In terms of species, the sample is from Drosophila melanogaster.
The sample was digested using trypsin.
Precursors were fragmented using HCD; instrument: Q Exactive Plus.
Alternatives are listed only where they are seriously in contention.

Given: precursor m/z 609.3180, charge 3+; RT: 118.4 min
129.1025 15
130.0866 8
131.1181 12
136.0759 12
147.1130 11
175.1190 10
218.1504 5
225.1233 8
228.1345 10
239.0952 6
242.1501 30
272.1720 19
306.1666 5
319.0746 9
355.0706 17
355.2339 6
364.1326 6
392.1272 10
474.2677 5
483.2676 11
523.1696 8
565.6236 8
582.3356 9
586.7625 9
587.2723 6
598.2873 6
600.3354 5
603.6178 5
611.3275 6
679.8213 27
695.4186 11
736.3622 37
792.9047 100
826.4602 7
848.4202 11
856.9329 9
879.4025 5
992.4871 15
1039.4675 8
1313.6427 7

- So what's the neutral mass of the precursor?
  Neutral mass: 1824.932 Da; formula: (m/z − 1.00728) × 3.

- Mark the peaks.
  y13²⁺ = 792.9047 | y12²⁺ = 736.3622 | b2 = 242.1501 | y11²⁺ = 679.8213 | y2 = 272.1720 | imm Y = 136.0759 | y14-NH3²⁺ = 848.4202 | y1 = 175.1190 | y14²⁺ = 856.9329 | b2-NH3 = 225.1233 | y9 = 1039.4675 | y10²⁺ = 598.2873 | b3 = 355.2339 | y5 = 587.2723

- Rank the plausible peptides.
  IQLLYRPPEEGEEPR
Confidence: firm